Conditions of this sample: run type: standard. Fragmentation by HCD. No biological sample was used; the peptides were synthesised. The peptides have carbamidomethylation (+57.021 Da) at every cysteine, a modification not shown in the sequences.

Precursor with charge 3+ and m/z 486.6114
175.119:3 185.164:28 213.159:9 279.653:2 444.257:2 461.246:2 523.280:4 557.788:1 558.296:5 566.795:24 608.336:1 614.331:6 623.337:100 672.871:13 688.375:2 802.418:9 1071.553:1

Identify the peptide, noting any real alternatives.
LVLSSRPFPGASAR, 99%

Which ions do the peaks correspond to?
175.119 (y1), 461.246 (y5), 558.296 (y6), 279.653 (y6++), 802.418 (y8), 523.280 (y10++), 566.795 (y11++), 623.337 (y12++), 672.871 (y13++), 213.159 (b2), 557.788 (y11-H2O++), 614.331 (y12-H2O++), 185.164 (a2), 444.257 (internal LSSR)

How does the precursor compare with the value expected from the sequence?
Calculated m/z 486.6123 implies an error of -1.8 ppm.

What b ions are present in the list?
b2.

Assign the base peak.
The ion y12++ accounts for m/z 623.337: the last 12 residues (LSSRPFPGASAR), charge 2+.

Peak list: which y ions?
y1, y5, y6, y8, y10, y11, y12 and y13.